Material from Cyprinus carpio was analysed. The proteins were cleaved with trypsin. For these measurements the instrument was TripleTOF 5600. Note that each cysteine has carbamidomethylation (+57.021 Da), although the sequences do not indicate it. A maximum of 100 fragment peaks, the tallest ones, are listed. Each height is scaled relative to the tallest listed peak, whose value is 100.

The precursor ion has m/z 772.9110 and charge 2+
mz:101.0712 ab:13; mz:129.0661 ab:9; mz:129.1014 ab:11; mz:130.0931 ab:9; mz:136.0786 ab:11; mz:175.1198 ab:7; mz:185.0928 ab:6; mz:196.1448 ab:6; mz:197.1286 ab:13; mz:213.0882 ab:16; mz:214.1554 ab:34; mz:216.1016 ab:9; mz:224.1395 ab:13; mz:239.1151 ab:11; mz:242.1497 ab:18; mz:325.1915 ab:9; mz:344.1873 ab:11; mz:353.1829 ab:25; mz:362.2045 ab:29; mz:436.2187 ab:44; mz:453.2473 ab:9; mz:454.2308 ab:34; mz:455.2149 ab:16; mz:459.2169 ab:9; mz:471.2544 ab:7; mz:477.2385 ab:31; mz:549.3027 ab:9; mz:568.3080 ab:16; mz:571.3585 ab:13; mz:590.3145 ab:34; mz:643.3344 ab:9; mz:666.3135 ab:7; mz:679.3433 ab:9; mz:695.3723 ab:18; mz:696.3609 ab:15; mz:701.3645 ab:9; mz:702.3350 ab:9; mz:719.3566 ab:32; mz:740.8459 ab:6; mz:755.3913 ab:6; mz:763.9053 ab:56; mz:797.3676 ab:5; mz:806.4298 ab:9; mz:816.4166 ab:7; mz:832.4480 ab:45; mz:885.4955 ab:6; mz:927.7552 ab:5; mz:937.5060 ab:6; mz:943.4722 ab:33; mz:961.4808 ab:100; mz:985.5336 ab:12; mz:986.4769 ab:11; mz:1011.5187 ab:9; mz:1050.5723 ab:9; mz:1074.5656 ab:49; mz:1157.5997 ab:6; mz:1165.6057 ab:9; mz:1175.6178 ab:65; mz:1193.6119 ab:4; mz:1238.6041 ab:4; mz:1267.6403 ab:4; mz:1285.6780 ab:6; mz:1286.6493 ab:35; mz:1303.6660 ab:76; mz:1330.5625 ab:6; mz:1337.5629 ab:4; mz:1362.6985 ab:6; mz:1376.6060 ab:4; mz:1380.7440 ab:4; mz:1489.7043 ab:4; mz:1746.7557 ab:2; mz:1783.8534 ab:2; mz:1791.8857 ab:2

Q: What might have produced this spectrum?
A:
1. QIQTLEIELDSQK: confident, 99%

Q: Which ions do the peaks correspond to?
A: 101.0712 -> a1, 129.1014 -> y1-18, 214.1554 -> a2, 224.1395 -> b2-18, 242.1497 -> b2, 344.1873 -> y3-18, 353.1829 -> b3-17, 362.2045 -> y3, 453.2473 -> b4-18, 454.2308 -> b4-17, 459.2169 -> y4-18, 471.2544 -> b4, 477.2385 -> y4, 590.3145 -> y5, 643.3344 -> y11-18^2+, 695.3723 -> b6-18, 696.3609 -> b6-17, 702.3350 -> y6-17, 719.3566 -> y6, 763.9053 -> precursor-18^2+, 832.4480 -> y7, 937.5060 -> b8-18, 943.4722 -> y8-18, 961.4808 -> y8, 1050.5723 -> b9-18, 1074.5656 -> y9, 1157.5997 -> y10-18, 1165.6057 -> b10-18, 1175.6178 -> y10, 1285.6780 -> y11-18, 1286.6493 -> y11-17, 1303.6660 -> y11

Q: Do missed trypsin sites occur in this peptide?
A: None present.

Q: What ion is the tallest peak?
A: m/z 961.4808 is assigned as y8, that is, the last 8 residues (EIELDSQK), charge 1+.

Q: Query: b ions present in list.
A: b2 and b4.

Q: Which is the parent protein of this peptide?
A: Keratin 18a, tandem duplicate 1 (A0A8C1QYZ8), residues 307 to 319 (other genes whose proteins hold it: 4).